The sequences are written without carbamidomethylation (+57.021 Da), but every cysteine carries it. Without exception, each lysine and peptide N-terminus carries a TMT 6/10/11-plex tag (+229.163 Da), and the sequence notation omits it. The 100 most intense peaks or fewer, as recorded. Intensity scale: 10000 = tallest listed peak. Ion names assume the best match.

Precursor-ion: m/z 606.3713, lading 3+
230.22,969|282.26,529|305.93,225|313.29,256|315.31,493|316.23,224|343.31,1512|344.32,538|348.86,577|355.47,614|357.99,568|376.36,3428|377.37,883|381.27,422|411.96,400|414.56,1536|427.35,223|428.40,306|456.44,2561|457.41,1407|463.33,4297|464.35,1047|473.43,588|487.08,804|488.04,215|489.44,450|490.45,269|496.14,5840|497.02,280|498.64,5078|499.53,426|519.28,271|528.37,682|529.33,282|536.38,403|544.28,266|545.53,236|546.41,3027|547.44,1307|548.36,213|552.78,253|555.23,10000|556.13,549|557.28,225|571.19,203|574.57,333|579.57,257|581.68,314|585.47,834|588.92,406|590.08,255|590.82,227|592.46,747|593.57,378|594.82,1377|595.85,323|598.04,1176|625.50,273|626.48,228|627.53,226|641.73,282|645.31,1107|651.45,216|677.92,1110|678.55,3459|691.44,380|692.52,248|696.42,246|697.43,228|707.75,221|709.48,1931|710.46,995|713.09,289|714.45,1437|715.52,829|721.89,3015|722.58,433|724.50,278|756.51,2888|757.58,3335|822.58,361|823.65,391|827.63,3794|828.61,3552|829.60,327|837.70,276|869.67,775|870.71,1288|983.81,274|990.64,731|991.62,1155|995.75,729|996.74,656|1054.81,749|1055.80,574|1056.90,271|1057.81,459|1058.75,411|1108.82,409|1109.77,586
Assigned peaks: 376.36 y1, 463.33 y2, 709.48 y4, 822.58 y5, 990.64 y7, 496.14 y7++, 714.45 b6, 827.63 b7, 414.56 b7++, 995.75 b9, 498.64 b9++, 1108.82 b10, 555.23 b10++, 677.92 b12++, 721.89 b13++, 691.44 y4-H2O, 487.08 y7-H2O++, 625.50 b5-H2O, 377.37 y1 iso1, 464.35 y2 iso1, 710.46 y4 iso1, 715.52 b6 iso1
Best match: ALAASALPALVM(ox)SK
Match probability: 99%
Close rivals: none found
Calculated monoisotopic mass: 1816.0898 Da
Precursor error: +1.3 ppm
Backbone bonds with an ion: 6 of 13
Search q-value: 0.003
Organism: Homo sapiens
Observed mass: 1816.092 Da
Order taken from the database: A1-A6, P8-A9, V11-M12

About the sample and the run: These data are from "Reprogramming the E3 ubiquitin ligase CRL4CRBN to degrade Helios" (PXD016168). Organism(s): Homo sapiens. Experimental condition: run type: fraction series; strain: Jurkat; material: cells; health: T-cell acute lymphoblastic leukemia cell line; time: 4 hours; tmt channels: vehicle (DMSO) x3, ALV1 1 µM, ALV2 1 µM; fraction: 18. Proteins were subjected to digestion with trypsin. The instrument in this experiment was Orbitrap Fusion Lumos; ions were fragmented by CID. Expect fragment mass errors of up to 0.5 m/z.